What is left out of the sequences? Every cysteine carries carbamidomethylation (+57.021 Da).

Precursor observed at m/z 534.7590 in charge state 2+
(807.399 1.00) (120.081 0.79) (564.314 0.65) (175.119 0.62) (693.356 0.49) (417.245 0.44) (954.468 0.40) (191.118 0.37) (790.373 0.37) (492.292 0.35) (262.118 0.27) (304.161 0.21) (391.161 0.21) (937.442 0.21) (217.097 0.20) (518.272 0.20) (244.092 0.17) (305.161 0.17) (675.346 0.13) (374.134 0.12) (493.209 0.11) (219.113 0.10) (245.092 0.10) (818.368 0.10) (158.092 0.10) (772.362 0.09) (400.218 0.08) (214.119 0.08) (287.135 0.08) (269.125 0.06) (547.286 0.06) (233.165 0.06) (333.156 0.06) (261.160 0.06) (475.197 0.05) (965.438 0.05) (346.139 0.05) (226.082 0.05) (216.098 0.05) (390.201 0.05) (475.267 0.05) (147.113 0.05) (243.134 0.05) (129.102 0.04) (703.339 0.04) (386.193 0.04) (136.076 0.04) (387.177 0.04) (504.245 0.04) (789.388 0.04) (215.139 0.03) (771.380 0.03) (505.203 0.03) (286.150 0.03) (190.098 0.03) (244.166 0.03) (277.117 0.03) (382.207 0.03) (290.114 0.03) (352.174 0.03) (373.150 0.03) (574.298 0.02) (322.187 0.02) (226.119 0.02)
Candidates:
1. [+43.0058]-AFNEFLER, probability 99%
PTMs: carbamylation on the N-terminus; Molecular formula: C48H69N13O15; Bond coverage: 7 of 7; Precursor neutral mass: 1067.503 Da; Residues whose order the peaks leave open: none
Interpreted peaks: 120.081 -> F immonium, 158.092 -> y1-NH3, 175.119 -> y1, 215.139 -> internal LE-CO, 216.098 -> internal NE-CO, 226.082 -> internal NE-H2O, 233.165 -> internal FL-CO, 243.134 -> internal LE, 244.092 -> internal NE, 261.160 -> internal FL, 262.118 -> b2, 277.117 -> internal EF, 286.150 -> y2-H2O, 287.135 -> y2-NH3, 304.161 -> y2, 373.150 -> internal FNE-H2O, 390.201 -> internal EFL, 391.161 -> internal FNE, 400.218 -> y3-NH3, 417.245 -> y3, 504.245 -> internal NEFL, 505.203 -> b4, 547.286 -> y4-NH3, 564.314 -> y4, 675.346 -> y5-H2O, 693.356 -> y5, 789.388 -> y6-H2O, 790.373 -> y6-NH3, 807.399 -> y6, 937.442 -> y7-NH3, 954.468 -> y7

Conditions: The origin of the sample is Homo sapiens. Experimental condition: clinical group: histologically normal; time: adult; material: monocytes; extract: basic reversed-phase peptide fractionation; method: basic reversed-phase fractionation, LTQ Orbitrap Elite; fraction: 08. Enzyme: trypsin. Peptides were fragmented with HCD.